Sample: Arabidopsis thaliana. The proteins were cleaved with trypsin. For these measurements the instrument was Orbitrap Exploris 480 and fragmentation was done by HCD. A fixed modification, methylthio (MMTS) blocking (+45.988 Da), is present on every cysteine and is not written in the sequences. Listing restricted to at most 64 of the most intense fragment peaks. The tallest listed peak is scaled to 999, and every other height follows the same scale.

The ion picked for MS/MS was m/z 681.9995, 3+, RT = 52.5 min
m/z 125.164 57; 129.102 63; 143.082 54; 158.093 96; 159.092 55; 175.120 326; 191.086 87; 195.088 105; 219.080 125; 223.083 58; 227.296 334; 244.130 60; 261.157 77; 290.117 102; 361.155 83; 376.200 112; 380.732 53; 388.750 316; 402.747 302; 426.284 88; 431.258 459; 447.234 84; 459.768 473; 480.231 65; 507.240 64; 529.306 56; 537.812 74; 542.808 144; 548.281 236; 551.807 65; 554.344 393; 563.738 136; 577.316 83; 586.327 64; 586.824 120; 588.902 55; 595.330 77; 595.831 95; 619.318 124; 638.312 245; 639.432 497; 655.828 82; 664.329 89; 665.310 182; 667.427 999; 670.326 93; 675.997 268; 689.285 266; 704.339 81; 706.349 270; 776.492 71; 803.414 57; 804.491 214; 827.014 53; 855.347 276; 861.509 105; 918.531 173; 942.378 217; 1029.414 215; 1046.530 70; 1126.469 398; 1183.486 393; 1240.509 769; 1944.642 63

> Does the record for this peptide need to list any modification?
Modifications to report: none.

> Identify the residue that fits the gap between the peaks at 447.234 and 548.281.
Here the gap is 101.047, a match for threonine (T) with its residue mass of 101.048.

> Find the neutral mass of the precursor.
A neutral mass of 2042.977 Da follows from (m/z − 1.00728) × 3.

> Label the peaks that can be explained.
mz,ion
158.093,y1-NH3
175.120,y1
195.088,HG internal
402.747,b7++
426.284,b4
431.258,b8++
447.234,y4
459.768,b9++
542.808,b11-H2O++
548.281,y5
551.807,b11++
554.344,b5
563.738,y11++
586.327,b12-H2O++
595.330,b12++
595.831,b12++ iso1
619.318,y6
639.432,a6
667.427,b6
675.997,parent-H2O+++
689.285,y14++
704.339,b14-H2O++
706.349,y7
776.492,a7
804.491,b7
855.347,y8
861.509,b8
918.531,b9
942.378,y9
1029.414,y10
1126.469,y11
1183.486,y12
1240.509,y13

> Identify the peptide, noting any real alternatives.
RVLGQLHGGPSSCSATGTNR (confidence 99%)

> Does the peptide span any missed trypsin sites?
Missed cleavage count: 1; located after R1.